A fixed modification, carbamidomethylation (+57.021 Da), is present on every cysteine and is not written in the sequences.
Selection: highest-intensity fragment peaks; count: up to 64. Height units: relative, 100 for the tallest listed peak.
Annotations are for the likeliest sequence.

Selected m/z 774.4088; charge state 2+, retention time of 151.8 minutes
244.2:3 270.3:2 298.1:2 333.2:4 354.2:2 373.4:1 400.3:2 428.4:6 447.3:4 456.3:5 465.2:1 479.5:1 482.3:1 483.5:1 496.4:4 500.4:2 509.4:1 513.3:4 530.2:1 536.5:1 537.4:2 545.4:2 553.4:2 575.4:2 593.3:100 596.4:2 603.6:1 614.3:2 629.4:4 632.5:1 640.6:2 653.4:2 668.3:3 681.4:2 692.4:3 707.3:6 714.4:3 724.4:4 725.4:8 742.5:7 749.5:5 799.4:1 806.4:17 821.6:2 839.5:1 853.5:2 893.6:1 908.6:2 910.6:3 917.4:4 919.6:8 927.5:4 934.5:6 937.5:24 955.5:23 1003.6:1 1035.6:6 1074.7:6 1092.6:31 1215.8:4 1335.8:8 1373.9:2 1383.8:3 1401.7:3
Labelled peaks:
* 333.2 = y2+ +WK
* 496.4 = y3+ +Y
* 593.3 = y4+ +P
* 692.4 = y5+ +V
* 749.5 = y6+ +G
* 806.4 = y7+ +G
* 934.5 = y8+ +Q
* 1092.6 = y10+ +GT
* 1335.8 = y12+ +GW
* 668.3 = y12++
* 270.3 = b3+ +LVG
* 456.3 = b4+ +W
* 513.3 = b5+ +G
* 742.5 = b7+ +TQ
* 799.4 = b8+ +G
* 955.5 = b10+ +GV
* 1215.8 = b12+ +PY
* 1401.7 = b13+ +W
* 575.4 = y4-H2O+
* 917.4 = y8-NH3+
* 1074.7 = y10-H2O+
* 596.4 = b6-H2O+
* 724.4 = b7-H2O+
* 725.4 = b7-NH3+
* 937.5 = b10-H2O+
* 1383.8 = b13-H2O+
* 428.4 = a4+
* 714.4 = a7+
* 927.5 = a10+
Potential peptides:
* LVGWGTQGGVPYWK (prob. 0.99)
Calculated mass: 1546.7932 Da
Mass error: +6.3 ppm
Matched intensity: 79%
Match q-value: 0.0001

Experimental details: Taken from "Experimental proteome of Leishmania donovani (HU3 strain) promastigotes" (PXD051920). Material from Leishmania donovani was analysed. Sample conditions: strain: HU3; material: promastigote cells; time: mid-logarithmic growth phase; medium: RPMI with 10% fetal bovine serum and hemin. Proteolytic enzyme: trypsin. The peptides were measured on LTQ Orbitrap Velos. Fragment masses are of low resolution, good to about 0.5 m/z.